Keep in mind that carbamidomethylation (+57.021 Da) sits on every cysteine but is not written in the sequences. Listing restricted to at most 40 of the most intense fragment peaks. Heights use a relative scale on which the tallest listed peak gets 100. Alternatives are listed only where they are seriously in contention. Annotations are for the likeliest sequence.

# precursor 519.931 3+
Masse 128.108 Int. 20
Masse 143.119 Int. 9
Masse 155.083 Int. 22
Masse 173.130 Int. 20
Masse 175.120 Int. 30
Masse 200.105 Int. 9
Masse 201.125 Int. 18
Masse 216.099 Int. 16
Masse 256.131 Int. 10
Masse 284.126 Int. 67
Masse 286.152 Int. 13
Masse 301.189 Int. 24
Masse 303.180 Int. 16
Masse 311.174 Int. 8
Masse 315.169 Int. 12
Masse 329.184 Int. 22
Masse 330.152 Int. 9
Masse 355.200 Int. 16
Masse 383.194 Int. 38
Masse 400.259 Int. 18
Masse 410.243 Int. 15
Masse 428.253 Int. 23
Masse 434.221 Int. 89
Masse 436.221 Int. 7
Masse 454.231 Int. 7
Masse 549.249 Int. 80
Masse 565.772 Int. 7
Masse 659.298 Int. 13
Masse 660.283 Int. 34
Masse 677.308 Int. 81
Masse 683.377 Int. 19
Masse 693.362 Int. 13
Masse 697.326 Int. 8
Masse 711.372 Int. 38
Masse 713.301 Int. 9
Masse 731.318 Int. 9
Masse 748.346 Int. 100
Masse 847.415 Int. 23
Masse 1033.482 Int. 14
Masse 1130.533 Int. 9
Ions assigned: internal PG at 155.083 | a2 at 173.130 | y1 at 175.120 | internal AQ at 200.105 | b2 at 201.125 | internal TGG at 216.099 | internal PGE at 284.126 | y2-NH3 at 286.152 | y2 at 303.180 | b4 at 315.169 | internal TGGI at 329.184 | y5-H2O^2+ at 330.152 | internal PGEV at 383.194 | a5 at 400.259 | b5-H2O at 410.243 | b5 at 428.253 | y3 at 434.221 | internal PGEVA at 454.231 | y4 at 549.249 | y10^2+ at 565.772 | y5-H2O at 659.298 | y5-NH3 at 660.283 | y5 at 677.308 | a8 at 683.377 | b8-H2O at 693.362 | b8 at 711.372 | y6-NH3 at 731.318 | y6 at 748.346 | y7 at 847.415 | y9 at 1033.482 | y10 at 1130.533
Putative peptide: VTGGIPGEVAQDMQR
Confidence: confident, 99%
PTMs: none
Formula: C64H108N20O23S
Calculated monoisotopic mass: 1556.7617 Da
Intensity explained: 89%
Bonds covered: 11 of 14
Protein match: Arf-GAP with SH3 domain, ANK repeat and PH domain-containing protein 3 (ASAP3, Q8TDY4)
Protein's organism: Homo sapiens

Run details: The sample material stems from Homo sapiens. Proteins were subjected to digestion with trypsin. Tandem mass spectra were obtained by HCD.